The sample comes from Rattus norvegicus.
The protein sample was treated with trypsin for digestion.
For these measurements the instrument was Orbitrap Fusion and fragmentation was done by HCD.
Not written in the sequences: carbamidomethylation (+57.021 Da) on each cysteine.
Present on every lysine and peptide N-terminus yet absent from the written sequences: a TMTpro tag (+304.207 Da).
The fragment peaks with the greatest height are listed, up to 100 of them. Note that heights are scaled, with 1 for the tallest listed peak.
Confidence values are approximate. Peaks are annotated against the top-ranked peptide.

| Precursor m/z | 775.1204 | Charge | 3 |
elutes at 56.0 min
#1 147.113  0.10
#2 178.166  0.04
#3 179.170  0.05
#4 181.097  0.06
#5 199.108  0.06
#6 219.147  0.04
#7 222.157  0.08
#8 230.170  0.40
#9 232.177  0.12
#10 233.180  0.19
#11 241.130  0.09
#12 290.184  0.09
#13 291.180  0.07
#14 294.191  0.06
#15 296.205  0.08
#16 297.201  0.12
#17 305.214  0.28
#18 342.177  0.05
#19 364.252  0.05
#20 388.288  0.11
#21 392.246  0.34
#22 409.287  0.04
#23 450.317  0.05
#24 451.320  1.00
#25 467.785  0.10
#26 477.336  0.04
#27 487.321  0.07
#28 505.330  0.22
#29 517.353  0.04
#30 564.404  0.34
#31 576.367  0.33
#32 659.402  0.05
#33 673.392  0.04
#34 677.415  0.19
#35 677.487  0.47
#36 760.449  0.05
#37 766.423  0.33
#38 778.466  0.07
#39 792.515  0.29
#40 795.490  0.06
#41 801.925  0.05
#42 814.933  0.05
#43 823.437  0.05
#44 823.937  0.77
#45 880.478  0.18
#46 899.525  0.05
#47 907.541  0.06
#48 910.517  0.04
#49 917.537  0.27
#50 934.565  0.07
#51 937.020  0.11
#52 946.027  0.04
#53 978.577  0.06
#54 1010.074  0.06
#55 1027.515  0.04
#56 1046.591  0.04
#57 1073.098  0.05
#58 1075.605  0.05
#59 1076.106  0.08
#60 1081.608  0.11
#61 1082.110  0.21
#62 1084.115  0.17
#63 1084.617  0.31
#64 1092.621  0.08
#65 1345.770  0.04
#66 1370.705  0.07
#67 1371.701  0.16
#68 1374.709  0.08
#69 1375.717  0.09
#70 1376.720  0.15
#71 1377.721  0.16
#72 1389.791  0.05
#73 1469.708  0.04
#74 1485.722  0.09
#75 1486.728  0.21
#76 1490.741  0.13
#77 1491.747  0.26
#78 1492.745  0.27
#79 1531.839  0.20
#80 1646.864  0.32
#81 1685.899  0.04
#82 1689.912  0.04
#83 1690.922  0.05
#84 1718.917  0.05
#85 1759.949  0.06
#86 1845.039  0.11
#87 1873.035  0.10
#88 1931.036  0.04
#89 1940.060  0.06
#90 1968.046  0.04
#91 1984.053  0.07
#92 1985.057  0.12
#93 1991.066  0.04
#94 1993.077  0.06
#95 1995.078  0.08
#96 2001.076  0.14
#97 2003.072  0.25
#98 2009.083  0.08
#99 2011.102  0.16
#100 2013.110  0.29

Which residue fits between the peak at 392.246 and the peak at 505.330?
Subtraction gives 113.084, which matches the residue mass of leucine or isoleucine (L/I) (113.084).

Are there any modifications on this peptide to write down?
Nope.

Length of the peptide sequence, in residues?
It has 16 residues.

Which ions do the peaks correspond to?
m/z 181.097: internal-PT-H2O
m/z 199.108: internal-PT
m/z 305.214: whole tag
m/z 364.252: a1
m/z 392.246: b1
m/z 451.320: y1
m/z 467.785: b6(2+)
m/z 477.336: a2
m/z 487.321: b2-H2O
m/z 505.330: b2
m/z 564.404: y2
m/z 576.367: b3
m/z 659.402: b4-H2O
m/z 673.392: b10(2+)
m/z 677.415: b4
m/z 677.487: y3
m/z 760.449: b5-H2O
m/z 766.423: b12(2+)
m/z 778.466: b5
m/z 792.515: y4
m/z 814.933: b13-H2O(2+)
m/z 823.937: b13(2+)
m/z 880.478: b14(2+)
m/z 907.541: y5
m/z 917.537: b6-NH3
m/z 934.565: b6
m/z 937.020: b15(2+)
m/z 978.577: y6
m/z 1092.621: y7
m/z 1345.770: b10
m/z 1389.791: y10
m/z 1531.839: b12
m/z 1646.864: b13
m/z 1759.949: b14
m/z 1845.039: a15
m/z 1873.035: b15

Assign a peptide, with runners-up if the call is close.
SLATTRPTVNADDLLK, probability 99%

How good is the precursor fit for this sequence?
The theoretical m/z is 775.1207, which gives an error of -0.4 ppm.

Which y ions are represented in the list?
y1, y2, y3, y4, y5, y6, y7 and y10.

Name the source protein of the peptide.
Vacuolar protein sorting-associated protein 4A (Vps4a, Q793F9), residues 410 to 425.